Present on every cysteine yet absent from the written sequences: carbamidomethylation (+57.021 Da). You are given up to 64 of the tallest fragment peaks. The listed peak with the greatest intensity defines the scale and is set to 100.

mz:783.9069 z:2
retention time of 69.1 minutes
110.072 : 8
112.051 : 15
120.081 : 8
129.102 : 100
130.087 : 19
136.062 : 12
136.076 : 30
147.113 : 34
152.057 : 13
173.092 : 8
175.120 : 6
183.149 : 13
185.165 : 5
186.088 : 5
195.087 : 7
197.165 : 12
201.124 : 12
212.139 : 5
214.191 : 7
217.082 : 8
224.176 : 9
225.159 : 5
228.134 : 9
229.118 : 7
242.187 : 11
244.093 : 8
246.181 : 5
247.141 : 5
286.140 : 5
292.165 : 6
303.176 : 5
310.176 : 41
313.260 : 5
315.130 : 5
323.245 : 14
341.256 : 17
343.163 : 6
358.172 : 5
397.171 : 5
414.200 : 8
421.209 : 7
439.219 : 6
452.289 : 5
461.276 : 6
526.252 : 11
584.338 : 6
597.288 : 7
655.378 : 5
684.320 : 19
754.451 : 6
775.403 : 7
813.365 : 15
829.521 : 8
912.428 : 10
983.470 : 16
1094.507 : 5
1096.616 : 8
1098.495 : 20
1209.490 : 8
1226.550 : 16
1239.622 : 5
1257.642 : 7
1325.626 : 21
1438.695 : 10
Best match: KLVQDAVESASEYK
Match confidence: high
Also possible: -
Precursor mass error: +3.5 ppm; From protein: Reticulon-like protein (ret-1, G5EDI2); Species: Caenorhabditis elegans; Order not shown by the fragments: none
Marked peaks:
* 147.113 = y1
* 310.176 = y2
* 439.219 = y3
* 526.252 = y4
* 597.288 = y5
* 684.320 = y6
* 813.365 = y7
* 912.428 = y8
* 983.470 = y9
* 1098.495 = y10
* 1226.550 = y11
* 1325.626 = y12
* 1438.695 = y13
* 242.187 = b2
* 341.256 = b3
* 584.338 = b5
* 655.378 = b6
* 754.451 = b7
* 1257.642 = b12
* 129.102 = y1-H2O
* 130.087 = y1-NH3
* 292.165 = y2-H2O
* 421.209 = y3-H2O
* 224.176 = b2-H2O
* 225.159 = b2-NH3
* 323.245 = b3-H2O
* 452.289 = b4-NH3
* 1239.622 = b12-H2O
* 214.191 = a2
* 313.260 = a3
* 201.124 = internal-VE-CO
* 217.082 = internal-ES
* 228.134 = internal-VQ
* 229.118 = internal-VE
* 244.093 = internal-QD
* 286.140 = internal-DAV
* 315.130 = internal-QDA
* 343.163 = internal-VQD
* 414.200 = internal-VQDA
* 136.076 = immonium Y

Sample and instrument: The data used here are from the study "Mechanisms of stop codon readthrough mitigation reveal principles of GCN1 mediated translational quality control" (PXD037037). Species listed for the study: Caenorhabditis elegans and Homo sapiens. Proteins were subjected to digestion with trypsin. Fragmentation: HCD; instrument: Q Exactive HF.